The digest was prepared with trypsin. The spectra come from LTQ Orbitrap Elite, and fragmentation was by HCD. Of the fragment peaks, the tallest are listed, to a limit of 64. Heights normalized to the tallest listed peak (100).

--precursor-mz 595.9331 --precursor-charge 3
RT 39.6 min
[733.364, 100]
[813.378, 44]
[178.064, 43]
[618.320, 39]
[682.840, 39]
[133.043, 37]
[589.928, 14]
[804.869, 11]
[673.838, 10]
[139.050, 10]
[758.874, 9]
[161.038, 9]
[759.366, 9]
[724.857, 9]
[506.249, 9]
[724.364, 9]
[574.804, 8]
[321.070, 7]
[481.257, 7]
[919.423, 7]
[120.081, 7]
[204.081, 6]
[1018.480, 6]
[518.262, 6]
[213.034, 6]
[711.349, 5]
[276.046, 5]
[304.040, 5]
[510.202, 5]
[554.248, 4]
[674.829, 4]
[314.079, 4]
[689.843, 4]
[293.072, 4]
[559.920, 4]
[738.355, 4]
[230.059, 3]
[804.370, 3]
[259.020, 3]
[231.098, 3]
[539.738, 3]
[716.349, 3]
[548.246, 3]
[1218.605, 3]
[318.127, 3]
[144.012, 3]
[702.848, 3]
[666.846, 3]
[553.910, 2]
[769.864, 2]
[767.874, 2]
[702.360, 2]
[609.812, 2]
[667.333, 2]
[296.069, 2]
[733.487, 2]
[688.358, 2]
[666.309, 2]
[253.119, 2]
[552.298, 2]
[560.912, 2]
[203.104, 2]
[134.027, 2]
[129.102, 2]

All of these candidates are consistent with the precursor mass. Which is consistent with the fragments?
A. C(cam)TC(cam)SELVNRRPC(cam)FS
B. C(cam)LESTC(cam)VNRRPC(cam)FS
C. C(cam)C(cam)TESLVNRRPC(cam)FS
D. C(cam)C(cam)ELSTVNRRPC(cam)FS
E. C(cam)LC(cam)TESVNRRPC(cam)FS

(C)
Matched b and y ions: 7 for A, 5 for B, 10 for C, 7 for D and 5 for E.

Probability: 0.99
Peak labels: imm(F) (120.081); a1 (133.043); TE-CO internal (203.104); TE internal (231.098); y2 (253.119); a2 (293.072); TES internal (318.127); b2 (321.070); y4 (510.202); y8²⁺ (518.262); y9²⁺ (574.804); precursor-H2O³⁺ (589.928); y10-NH3²⁺ (609.812); y10²⁺ (618.320); y5 (666.309); y11-H2O²⁺ (673.838); y11²⁺ (682.840); y12-H2O²⁺ (724.364); y12-NH3²⁺ (724.857); y12²⁺ (733.364); y13-H2O²⁺ (804.370); y13-NH3²⁺ (804.869); y13²⁺ (813.378); y7-NH3 (919.423); y8-NH3 (1018.480); y10-NH3 (1218.605)